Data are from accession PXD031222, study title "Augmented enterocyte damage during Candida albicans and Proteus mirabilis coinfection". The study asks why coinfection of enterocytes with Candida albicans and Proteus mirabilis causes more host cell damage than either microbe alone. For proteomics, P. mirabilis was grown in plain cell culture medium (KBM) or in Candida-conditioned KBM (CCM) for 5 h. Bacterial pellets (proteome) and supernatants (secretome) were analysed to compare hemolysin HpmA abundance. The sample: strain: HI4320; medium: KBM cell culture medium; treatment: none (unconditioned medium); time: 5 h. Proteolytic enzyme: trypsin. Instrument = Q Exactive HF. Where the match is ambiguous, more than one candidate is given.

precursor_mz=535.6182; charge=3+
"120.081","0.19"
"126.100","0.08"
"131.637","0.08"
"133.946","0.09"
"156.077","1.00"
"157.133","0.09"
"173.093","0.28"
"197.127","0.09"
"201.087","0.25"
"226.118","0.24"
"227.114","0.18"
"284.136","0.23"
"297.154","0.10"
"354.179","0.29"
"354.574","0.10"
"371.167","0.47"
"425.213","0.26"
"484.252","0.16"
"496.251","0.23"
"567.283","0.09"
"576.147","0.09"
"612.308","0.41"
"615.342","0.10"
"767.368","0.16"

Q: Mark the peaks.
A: y1 +H (156.077), y2 +A (227.114), y3 +G (284.136), y4 +S (371.167), y5 +I (484.252), y7 +GA (612.308), b2 +AE (201.087), b8 (767.368), a2 (173.093), internal PQ (226.118), internal APQ (297.154), internal PQQ (354.179), internal APQQ (425.213), internal PQQAA (496.251)

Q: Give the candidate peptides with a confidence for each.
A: AEAPQQAAILGAISGAH
Estimated probability: 99%

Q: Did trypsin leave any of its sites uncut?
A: No.